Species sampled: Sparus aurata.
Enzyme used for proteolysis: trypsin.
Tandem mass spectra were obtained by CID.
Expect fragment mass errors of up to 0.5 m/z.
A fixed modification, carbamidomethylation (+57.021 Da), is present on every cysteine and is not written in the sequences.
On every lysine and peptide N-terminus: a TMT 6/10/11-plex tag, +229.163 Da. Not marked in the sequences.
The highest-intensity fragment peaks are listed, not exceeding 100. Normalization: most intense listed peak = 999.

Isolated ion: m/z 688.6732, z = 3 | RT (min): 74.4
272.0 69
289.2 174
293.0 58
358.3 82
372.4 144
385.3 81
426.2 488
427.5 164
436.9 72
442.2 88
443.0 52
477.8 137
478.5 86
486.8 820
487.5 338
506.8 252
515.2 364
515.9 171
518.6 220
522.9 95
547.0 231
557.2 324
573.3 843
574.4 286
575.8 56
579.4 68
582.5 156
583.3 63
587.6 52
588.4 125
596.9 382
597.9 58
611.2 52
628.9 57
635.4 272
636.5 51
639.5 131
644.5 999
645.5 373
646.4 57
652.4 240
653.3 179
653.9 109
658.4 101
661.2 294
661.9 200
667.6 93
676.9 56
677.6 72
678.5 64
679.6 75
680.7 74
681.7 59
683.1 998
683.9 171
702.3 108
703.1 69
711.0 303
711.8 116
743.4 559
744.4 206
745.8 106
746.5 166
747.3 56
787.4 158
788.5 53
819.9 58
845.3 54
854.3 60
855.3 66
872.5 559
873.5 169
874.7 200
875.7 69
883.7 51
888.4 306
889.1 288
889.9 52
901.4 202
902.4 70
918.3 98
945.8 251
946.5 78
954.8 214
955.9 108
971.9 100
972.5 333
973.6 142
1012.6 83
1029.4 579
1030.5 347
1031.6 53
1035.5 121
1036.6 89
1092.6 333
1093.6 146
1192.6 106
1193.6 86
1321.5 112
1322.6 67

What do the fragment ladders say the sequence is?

For the precursor at m/z 688.6732 in charge state 3+, the neutral mass is 2062.998 Da.

Beginning at water plus a proton (19.018), read the y ions from the C-terminus:
y2 289.2: +270.2 = tentatively N + R, order unknown
y3 426.2: +137.0 = H
y4 573.3: +147.1 = F
y5 644.5: +71.2 = A
y6 743.4: +98.9 = V
y7 872.5: +129.1 = E
y8 1035.5: +163.0 = Y
y9 1092.6: +57.1 = G
Step from the final y ion to the whole peptide (MH+): 971.4 = residues left unassigned

b-ion ladder, read starting at the N-terminus, from a single proton (1.007):
b1 358.3: +357.3 = Q with the terminal +229.16
b3 557.2: +198.9 = tentatively A + Q, order unknown
b5 787.4: +230.2 = tentatively D + D, or E + T, or M + V, order unknown
b6 901.4: +114.0 = N
b7 972.5: +71.1 = A
b8 1029.4: +56.9 = G
b9 1192.6: +163.2 = Y

Sequence with mass gaps: Q<198.9><230.2>NAGYEVAFH<270.2>.

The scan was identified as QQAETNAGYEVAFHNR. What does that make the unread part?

- QA: calculated 199.096, observed 198.9
- ET: calculated 230.090, observed 230.2
- NR: calculated 270.144, observed 270.2
The peptide's calculated mass is 2063.002 Da.

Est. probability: 99%
Peak annotations:
289.2	y2
358.3	b1
372.4	y6++
426.2	y3
436.9	y7++
515.2	b8++
518.6	y8++
547.0	y9++
557.2	b3
573.3	y4
574.4	y4 13C
582.5	y10++
596.9	b9++
639.5	y11++
644.5	y5
645.5	y5 13C
652.4	b10-H2O++
658.4	a4
661.2	b10++
683.1	precursor-H2O+++
711.0	b11++
743.4	y6
744.4	y6 13C
746.5	b12++
787.4	b5
788.5	b5 13C
819.9	b13++
872.5	y7
873.5	y7 13C
888.4	b14++
901.4	b6
902.4	b6 13C
945.8	b15++
972.5	b7
973.6	b7 13C
1029.4	b8
1030.5	b8 13C
1035.5	y8
1036.6	y8 13C
1092.6	y9
1093.6	y9 13C
1192.6	b9
1193.6	b9 13C